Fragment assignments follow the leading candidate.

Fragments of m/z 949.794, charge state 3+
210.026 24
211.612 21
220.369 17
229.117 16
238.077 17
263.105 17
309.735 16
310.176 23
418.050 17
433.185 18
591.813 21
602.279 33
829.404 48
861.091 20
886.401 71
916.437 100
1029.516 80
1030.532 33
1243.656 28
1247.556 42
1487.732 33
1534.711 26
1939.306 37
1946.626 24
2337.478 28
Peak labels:
y2 310.18
y4 602.28
y6 829.40
y7 916.44
y8 1029.52
y10 1243.66
y12 1487.73
b9 886.40
b12 1247.56
internal DI 229.12
Top candidate: VGGDGKDAWVFDIDETLLSNIEYYK, high
PTMs: none
Chemical formula: C130H191N29O43
Calculated monoisotopic mass: 2846.3651 Da
Matched intensity: 58%
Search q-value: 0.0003
Measured neutral mass: 2846.360 Da
Stretches of unproven order: V1-W9, V10-D12, D14-E15, T16-L17, N20-I21, E22-Y23, Y24-K25

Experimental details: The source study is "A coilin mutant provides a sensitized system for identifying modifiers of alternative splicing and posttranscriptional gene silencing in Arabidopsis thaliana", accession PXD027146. The sample was sourced from Arabidopsis thaliana. Experimental condition: strain: Col-0; material: seedlings; time: 2 weeks old. Proteins were digested with trypsin. Mass spectrometer Q Exactive, fragmentation HCD.